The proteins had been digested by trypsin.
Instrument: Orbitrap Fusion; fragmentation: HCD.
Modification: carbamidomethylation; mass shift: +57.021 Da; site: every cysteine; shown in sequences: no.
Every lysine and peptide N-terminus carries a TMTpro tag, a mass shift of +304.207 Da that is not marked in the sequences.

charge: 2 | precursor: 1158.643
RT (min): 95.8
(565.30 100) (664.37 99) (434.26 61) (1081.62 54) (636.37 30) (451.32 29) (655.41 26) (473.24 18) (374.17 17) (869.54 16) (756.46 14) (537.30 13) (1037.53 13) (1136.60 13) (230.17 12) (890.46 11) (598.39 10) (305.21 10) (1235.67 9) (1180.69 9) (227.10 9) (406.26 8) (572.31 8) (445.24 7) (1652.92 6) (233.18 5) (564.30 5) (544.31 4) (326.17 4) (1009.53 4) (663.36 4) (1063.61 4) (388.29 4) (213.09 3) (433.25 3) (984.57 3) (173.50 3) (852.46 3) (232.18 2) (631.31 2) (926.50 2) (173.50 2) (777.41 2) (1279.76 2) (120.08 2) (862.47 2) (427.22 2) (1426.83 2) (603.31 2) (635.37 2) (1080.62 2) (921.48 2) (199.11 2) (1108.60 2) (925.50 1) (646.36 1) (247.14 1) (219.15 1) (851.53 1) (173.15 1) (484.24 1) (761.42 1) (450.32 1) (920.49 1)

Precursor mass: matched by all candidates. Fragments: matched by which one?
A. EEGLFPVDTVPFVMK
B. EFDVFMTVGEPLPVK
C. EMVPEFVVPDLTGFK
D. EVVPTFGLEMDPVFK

Answer: C

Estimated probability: 0.99
Identified fragments: 120.08 (imm F); 199.11 (internal PE-CO); 213.09 (internal PD); 219.15 (internal FV-CO); 227.10 (internal PE); 247.14 (internal FV); 305.21 (tag ion); 326.17 (internal VPE); 374.17 (internal PEF); 406.26 (a1); 427.22 (internal PDLT); 434.26 (b1); 451.32 (y1); 473.24 (internal VPEF); 484.24 (internal PDLTG); 537.30 (a2); 565.30 (b2); 572.31 (internal PEFVV); 598.39 (y2); 631.31 (internal PDLTGF); 636.37 (a3); 646.36 (b3-H2O); 655.41 (y3); 664.37 (b3); 756.46 (y4); 761.42 (b4); 851.53 (y5-H2O); 862.47 (a5); 869.54 (y5); 890.46 (b5); 984.57 (y6); 1009.53 (a6); 1037.53 (b6); 1063.61 (y7-H2O); 1081.62 (y7); 1108.60 (a7); 1136.60 (b7); 1180.69 (y8); 1235.67 (b8); 1279.76 (y9); 1426.83 (y10); 1652.92 (y12)